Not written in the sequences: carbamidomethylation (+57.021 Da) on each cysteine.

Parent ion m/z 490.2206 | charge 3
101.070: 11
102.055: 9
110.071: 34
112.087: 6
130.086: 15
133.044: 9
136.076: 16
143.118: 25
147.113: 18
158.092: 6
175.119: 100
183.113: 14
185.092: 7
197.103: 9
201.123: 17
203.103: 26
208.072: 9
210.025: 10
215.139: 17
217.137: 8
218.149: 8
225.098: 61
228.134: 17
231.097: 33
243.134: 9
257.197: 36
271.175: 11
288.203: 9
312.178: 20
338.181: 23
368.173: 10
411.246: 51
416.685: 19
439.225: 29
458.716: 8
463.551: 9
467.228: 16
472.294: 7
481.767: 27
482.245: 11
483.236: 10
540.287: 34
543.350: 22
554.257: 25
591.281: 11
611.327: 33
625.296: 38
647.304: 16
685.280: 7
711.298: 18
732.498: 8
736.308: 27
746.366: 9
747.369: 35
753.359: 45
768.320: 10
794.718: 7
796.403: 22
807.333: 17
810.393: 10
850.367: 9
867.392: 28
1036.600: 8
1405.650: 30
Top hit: SHLEEDM[+15.9949]AEVHR, firm
Modifications: oxidation on M7; Formula: C59H93N19O23S; Calculated mass: 1467.6412 Da; Error: -0.9 ppm; Share of listed intensity explained: 34%; Backbone bonds with an ion: 9 of 11; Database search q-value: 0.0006; Residues whose order the peaks leave open: S1-H2, E5-D6
Annotated peaks:
101.070: 11 ?
102.055: 9 immonium E
110.071: 34 immonium H
112.087: 6 immonium R-NH3
130.086: 15 ?
133.044: 9 ?
136.076: 16 ?
143.118: 25 ?
147.113: 18 ?
158.092: 6 y1-NH3+
175.119: 100 y1+
183.113: 14 ?
185.092: 7 ?
197.103: 9 a2+
201.123: 17 ?
203.103: 26 ?
208.072: 9 ?
210.025: 10 ?
215.139: 17 ?
217.137: 8 ?
218.149: 8 ?
225.098: 61 b2+
228.134: 17 ?
231.097: 33 ?
243.134: 9 ?
257.197: 36 ?
271.175: 11 ?
288.203: 9 ?
312.178: 20 y2+
338.181: 23 b3+
368.173: 10 ?
411.246: 51 y3+
416.685: 19 ?
439.225: 29 ?
458.716: 8 ?
463.551: 9 ?
467.228: 16 b4+
472.294: 7 ?
481.767: 27 ?
482.245: 11 ?
483.236: 10 ?
540.287: 34 y4+
543.350: 22 ?
554.257: 25 ?
591.281: 11 ?
611.327: 33 y5+
625.296: 38 ?
647.304: 16 ?
685.280: 7 ?
711.298: 18 b6+
732.498: 8 ?
736.308: 27 ?
746.366: 9 ?
747.369: 35 ?
753.359: 45 ?
768.320: 10 ?
794.718: 7 ?
796.403: 22 ?
807.333: 17 ?
810.393: 10 ?
850.367: 9 ?
867.392: 28 ?
1036.600: 8 ?
1405.650: 30 ?

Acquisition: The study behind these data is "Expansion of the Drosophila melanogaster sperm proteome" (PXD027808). Sampled organism(s): Drosophila melanogaster. Sample details: strain: w1118; material: sperm from seminal vesicles; time: 7 days old; medium: cornmeal medium. The proteins underwent trypsin digestion. Spectra were acquired on Q Exactive.